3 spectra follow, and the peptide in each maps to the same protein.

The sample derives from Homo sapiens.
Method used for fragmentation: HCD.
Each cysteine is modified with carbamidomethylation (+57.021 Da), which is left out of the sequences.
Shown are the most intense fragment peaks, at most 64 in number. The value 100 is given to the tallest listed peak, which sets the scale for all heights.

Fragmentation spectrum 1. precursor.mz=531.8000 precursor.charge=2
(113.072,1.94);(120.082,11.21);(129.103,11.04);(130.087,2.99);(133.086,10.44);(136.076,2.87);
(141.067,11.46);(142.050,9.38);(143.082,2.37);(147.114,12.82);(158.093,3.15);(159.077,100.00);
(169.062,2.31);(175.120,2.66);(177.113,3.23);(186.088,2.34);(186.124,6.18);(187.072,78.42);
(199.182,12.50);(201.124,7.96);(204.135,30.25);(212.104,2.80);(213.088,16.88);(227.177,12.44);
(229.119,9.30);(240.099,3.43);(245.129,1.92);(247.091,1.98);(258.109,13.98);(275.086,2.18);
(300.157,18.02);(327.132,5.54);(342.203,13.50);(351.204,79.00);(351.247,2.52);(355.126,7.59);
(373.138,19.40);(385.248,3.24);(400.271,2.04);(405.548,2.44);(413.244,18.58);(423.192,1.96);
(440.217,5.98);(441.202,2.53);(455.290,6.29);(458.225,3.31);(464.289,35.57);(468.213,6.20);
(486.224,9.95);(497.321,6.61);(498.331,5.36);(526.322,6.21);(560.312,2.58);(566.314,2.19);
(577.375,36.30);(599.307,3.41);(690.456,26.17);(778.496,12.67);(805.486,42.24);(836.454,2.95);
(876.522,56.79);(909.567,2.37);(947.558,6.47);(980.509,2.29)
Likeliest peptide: N[Deamidated]AADLLIFGK
Certainty: 99%
Interpreted peaks: y1 147.114 | y2 204.135 | y3 351.204 | y4 464.289 | y5 577.375 | y6 690.456 | y7 805.486 | y8 876.522 | y9 947.558 | b2 187.072 | b3 258.109 | b4 373.138 | b5 486.224 | b6 599.307 | y1-H2O 129.103 | y1-NH3 130.087 | y2-H2O 186.124 | b2-H2O 169.062 | b3-H2O 240.099 | b4-H2O 355.126 | b5-H2O 468.213 | a2 159.077 | a5 458.225 | AA internal 143.082 | LL-CO internal 199.182 | DL-CO internal 201.124 | LL internal 227.177 | DL internal 229.119 | ADL internal 300.157 | DLL internal 342.203 | ADLL internal 413.244 | DLLI internal 455.290 | imm. F 120.082

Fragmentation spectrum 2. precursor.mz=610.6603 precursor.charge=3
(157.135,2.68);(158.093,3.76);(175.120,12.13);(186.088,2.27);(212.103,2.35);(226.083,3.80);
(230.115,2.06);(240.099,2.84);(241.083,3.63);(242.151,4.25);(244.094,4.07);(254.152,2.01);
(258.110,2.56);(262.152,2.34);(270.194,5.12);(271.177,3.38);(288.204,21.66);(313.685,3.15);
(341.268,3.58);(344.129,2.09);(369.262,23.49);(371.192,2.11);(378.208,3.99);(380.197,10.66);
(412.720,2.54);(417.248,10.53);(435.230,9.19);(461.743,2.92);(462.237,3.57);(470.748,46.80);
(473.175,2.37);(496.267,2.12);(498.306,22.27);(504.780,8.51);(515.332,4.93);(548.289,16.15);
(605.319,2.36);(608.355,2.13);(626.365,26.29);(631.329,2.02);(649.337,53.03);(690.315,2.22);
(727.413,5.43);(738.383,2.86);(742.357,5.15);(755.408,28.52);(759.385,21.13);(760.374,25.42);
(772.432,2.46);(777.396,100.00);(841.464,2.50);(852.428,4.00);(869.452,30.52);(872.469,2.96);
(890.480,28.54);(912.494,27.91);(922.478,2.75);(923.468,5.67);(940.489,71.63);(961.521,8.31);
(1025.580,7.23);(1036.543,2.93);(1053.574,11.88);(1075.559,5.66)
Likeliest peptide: RIVEQENAIQTMELR
Certainty: 99%
Interpreted peaks: y1 175.120 | y2 288.204 | y3 417.248 | y4 548.289 | y5 649.337 | y6 777.396 | y7 890.480 | y8 961.521 | y9 1075.559 | b2 270.194 | b3 369.262 | b4 498.306 | b5 626.365 | b5++ 313.685 | b6 755.408 | b6++ 378.208 | b7 869.452 | b7++ 435.230 | b8 940.489 | b8++ 470.748 | b9 1053.574 | y1-NH3 158.093 | y2-NH3 271.177 | y5-H2O 631.329 | y6-H2O 759.385 | y6-NH3 760.374 | y6-H2O++ 380.197 | y7-H2O 872.469 | b5-H2O 608.355 | b6-NH3 738.383 | b7-NH3 852.428 | b8-H2O 922.478 | b8-NH3 923.468 | b8-H2O++ 461.743 | b8-NH3++ 462.237 | b9-NH3 1036.543 | a3 341.268 | a6 727.413 | a8 912.494 | a9 1025.580 | NA internal 186.088 | QT-H2O internal 212.103 | EN-H2O internal 226.083 | QT internal 230.115 | EQ-H2O internal 240.099 | IQ internal 242.151 | EN internal 244.094 | EQ internal 258.110

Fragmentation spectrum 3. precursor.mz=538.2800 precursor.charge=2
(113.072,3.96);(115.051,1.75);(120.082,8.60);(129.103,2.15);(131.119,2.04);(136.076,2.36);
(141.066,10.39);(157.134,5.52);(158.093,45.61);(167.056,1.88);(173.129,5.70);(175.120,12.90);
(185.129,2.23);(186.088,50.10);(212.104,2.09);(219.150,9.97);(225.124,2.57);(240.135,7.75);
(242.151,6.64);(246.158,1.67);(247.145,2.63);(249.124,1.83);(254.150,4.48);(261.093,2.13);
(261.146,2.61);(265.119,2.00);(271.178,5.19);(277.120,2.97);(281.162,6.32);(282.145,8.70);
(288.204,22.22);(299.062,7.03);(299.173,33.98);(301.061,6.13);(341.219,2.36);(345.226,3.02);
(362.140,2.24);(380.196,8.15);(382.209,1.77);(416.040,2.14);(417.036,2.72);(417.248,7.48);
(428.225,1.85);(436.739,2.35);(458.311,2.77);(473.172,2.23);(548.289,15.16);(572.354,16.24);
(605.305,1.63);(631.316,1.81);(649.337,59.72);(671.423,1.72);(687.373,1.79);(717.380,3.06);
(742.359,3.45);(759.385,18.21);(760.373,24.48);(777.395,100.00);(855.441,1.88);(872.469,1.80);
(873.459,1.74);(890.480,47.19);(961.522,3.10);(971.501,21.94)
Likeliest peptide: NAIQTMELR
Certainty: 90%
Interpreted peaks: y1 175.120 | y2 288.204 | y3 417.248 | y4 548.289 | y5 649.337 | y6 777.395 | y7 890.480 | y8 961.522 | b2 186.088 | b3 299.173 | y6-H2O 759.385 | y6-NH3 760.373 | y6-H2O++ 380.196 | y7-H2O 872.469 | y7-NH3 873.459 | y7-H2O++ 436.739 | b3-H2O 281.162 | b3-NH3 282.145 | a2 158.093 | a3 271.178 | AI-CO internal 157.134 | AI internal 185.129 | IQ internal 242.151 | ME internal 261.093 | TME internal 362.140

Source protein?
Sorting nexin-8 (SNX8, Q9Y5X2).

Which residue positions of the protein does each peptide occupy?
NAADLLIFGK (249-258), RIVEQENAIQTMELR (375-389), NAIQTMELR (381-389).

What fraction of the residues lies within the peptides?
25 out of 465 residues (5%).